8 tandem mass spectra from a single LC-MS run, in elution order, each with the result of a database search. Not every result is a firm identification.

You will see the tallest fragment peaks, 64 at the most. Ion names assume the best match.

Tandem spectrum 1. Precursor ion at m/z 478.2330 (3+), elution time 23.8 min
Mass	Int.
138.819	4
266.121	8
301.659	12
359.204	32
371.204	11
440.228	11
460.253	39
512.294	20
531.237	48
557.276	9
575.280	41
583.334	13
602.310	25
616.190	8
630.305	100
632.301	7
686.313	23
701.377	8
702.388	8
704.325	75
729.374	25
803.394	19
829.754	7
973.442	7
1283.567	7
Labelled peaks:
y3 +PSR	359.204
y4 +T	460.253
y5 +D	575.280
y6 +E	704.325
y7 +V	803.394
b3 +DRV	371.204
b4 +C(cam)	531.237
b4^2	266.121
b5 +V	630.305
b6 +V	729.374
b8 +ED	973.442
y5-H2O	557.276
y6-H2O	686.313
a5	602.310
a6	701.377
Putative peptide: DRVC(cam)VVEDTPSR - very strong
Molecular formula: C57H97N19O22S; Monoisotopic mass: 1431.6776 Da; Taxon: Ferrimicrobium acidiphilum; Precursor neutral mass: 1431.677 Da

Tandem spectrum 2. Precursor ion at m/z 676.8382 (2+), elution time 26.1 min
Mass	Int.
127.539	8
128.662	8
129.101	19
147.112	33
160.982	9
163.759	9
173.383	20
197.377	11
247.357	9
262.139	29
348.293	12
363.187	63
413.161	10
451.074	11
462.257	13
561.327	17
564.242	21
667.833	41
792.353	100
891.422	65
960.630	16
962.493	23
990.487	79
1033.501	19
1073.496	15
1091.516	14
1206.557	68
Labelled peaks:
y1 +K	147.112
y2 +D	262.139
y3 +T	363.187
y4 +V	462.257
y5 +V	561.327
y9	1033.501
b4	564.242
b6 +LD	792.353
b7 +V	891.422
b8 +V	990.487
b10 +TD	1206.557
y1-H2O	129.101
a8	962.493
precursor-H2O^2	667.833
Putative peptide: YREDLDVVTDK - very strong
Molecular formula: C58H93N15O22; Monoisotopic mass: 1351.6620 Da; Taxon: Ferrimicrobium acidiphilum; Precursor neutral mass: 1351.662 Da

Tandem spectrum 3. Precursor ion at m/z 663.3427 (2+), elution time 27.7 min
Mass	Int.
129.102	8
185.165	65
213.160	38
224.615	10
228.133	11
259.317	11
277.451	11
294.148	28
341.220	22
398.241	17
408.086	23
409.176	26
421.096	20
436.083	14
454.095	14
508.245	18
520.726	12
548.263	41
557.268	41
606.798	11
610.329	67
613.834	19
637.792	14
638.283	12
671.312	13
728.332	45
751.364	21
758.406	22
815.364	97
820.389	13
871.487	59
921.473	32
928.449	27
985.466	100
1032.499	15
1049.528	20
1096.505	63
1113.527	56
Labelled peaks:
y2 +M(ox)K	294.148
y3 +D	409.176
y4 +V	508.245
y5 +Y	671.312
y6 +G	728.332
y7 +S	815.364
y8 +L	928.449
y9 +G	985.466
y10 +Q	1113.527
y10^2	557.268
y11^2 +V	606.798
b2 +IV	213.160
b3 +Q	341.220
b4 +G	398.241
y1-H2O	129.102
y7-CH4SO	751.364
y9-CH4SO	921.473
y10-CH4SO	1049.528
y10-NH3	1096.505
y10-H2O^2	548.263
a2	185.165
internal VQ	228.133
Putative peptide: IVQGLSGYVDM(ox)K - very strong
Molecular formula: C58H96N14O19S; Monoisotopic mass: 1324.6697 Da; Taxon: Ferrimicrobium acidiphilum; Precursor neutral mass: 1324.671 Da

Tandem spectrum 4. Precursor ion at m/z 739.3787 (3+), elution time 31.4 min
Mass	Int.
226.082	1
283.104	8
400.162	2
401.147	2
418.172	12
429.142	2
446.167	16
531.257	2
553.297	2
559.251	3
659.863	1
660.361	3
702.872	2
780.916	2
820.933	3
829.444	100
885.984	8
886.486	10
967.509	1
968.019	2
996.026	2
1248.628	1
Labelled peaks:
y11	1248.628
y12^2 +R	702.872
y14^2 +GV	780.916
y15^2 +P	829.444
y16^2 +I	885.984
y17^2 +Y	967.509
y18^2 +G	996.026
b2 +(pyro)-QN	226.082
b3 +G	283.104
b4 +Y	446.167
b5 +I	559.251
y15-NH3^2	820.933
b4-NH3	429.142
a4	418.172
a5	531.257
y16^2+i	886.486
Putative peptide: (pyro)-QNGYIPGVRPGQATQQYLSR - strong
Molecular formula: C97H150N30O30; Monoisotopic mass: 2215.1134 Da; Taxon: Ferrimicrobium acidiphilum; Precursor neutral mass: 2215.114 Da

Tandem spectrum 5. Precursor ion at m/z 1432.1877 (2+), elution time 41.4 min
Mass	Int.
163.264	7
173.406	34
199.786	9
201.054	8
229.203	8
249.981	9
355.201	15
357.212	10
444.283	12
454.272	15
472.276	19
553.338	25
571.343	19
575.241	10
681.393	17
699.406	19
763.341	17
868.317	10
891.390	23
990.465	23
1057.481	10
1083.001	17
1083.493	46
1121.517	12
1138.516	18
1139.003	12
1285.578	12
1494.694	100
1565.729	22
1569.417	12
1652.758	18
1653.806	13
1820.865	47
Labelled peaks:
y5	763.341
y6 +Q	891.390
y7 +V	990.465
y8 +M	1121.517
y11 +PLY	1494.694
y12 +A	1565.729
y13 +S	1652.758
y15 +PA	1820.865
y18^2 +PSC(cam)	1083.001
b5	472.276
b6 +V	571.343
b7 +Q	699.406
y19-NH3^2	1138.516
b4-H2O	355.201
b5-H2O	454.272
b6-H2O	553.338
b7-H2O	681.393
a5	444.283
internal TGVV	357.212
Putative peptide: TLTGVVQPSC(cam)PASAPLYMVQC(cam)NWQR - strong
Molecular formula: C124H195N35O37S3; Monoisotopic mass: 2862.3615 Da; Taxon: Ferrimicrobium acidiphilum; Precursor neutral mass: 2862.361 Da

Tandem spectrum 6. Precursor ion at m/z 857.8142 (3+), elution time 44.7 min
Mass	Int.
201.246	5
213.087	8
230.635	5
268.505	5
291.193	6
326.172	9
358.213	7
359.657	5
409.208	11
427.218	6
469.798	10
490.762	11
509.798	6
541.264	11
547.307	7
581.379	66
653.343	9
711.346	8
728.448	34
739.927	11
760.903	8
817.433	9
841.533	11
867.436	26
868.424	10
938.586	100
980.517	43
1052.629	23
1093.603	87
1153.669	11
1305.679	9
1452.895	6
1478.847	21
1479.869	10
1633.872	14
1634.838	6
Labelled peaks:
y5	581.379
y5^2	291.193
y6 +F	728.448
y7 +L	841.533
y8 +P	938.586
y8^2	469.798
y9 +N	1052.629
y10 +T	1153.669
y13 +PDL	1478.847
y13^2	739.927
b7	711.346
b9 +GV	867.436
b10 +L	980.517
b10^2	490.762
b11 +L	1093.603
b11^2	547.307
b13 +PD	1305.679
b13^2	653.343
b16 +LTN	1633.872
b16^2	817.433
internal PD	213.087
internal LPD	326.172
internal PLF	358.213
internal PDLT	427.218
internal PDLTN	541.264
Putative peptide: TGQSHTVGVLLPDLTNPLFPPIVR - strong
Molecular formula: C118H191N31O33; Monoisotopic mass: 2570.4221 Da; Taxon: Ferrimicrobium acidiphilum; Precursor neutral mass: 2570.421 Da

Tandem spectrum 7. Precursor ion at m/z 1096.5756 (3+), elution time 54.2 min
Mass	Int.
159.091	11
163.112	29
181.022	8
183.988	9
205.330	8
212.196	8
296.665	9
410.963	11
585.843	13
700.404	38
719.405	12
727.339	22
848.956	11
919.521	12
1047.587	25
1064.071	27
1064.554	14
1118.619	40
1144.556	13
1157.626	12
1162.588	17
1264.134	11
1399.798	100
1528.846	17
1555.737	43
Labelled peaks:
y7	719.405
y9 +TV	919.521
y10 +Q	1047.587
y11 +A	1118.619
y14 +PAL	1399.798
y14^2	700.404
y15 +E	1528.846
y23^2	1264.134
b10	1162.588
y16-H2O^2	848.956
b10-H2O	1144.556
internal PVTNWE	727.339
imm W	159.091
Putative peptide: LLTGYNVNTWPVTNWEPALAQTVMSGLLAK - strong
Molecular formula: C151H235N37O43S; Monoisotopic mass: 3286.7060 Da; Taxon: Ferrimicrobium acidiphilum; Precursor neutral mass: 3286.705 Da

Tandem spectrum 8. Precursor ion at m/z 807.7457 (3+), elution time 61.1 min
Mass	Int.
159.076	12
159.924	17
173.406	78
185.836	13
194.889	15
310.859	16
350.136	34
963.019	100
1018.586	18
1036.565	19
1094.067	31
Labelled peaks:
y20^2	963.019
y21^2 +F	1036.565
y22^2 +D	1094.067
b3 +AYD	350.136
internal SA	159.076
Putative peptide: AYDFPSASAVGHSVALIELGGGFR - weak
Precursor neutral mass: 2420.215 Da

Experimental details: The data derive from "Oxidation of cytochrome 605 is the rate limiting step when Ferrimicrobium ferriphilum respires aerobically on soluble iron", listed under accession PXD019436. Sample: Ferrimicrobium acidiphilum DSM 19497. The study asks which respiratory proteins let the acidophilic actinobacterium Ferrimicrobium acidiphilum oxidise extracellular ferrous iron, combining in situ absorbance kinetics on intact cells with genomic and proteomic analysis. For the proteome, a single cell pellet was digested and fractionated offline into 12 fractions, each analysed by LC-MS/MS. Sample conditions: strain: DSM 19497; material: cells. The digest was prepared with trypsin. The fragmentation method was HCD, and the measurements were made on Orbitrap Fusion.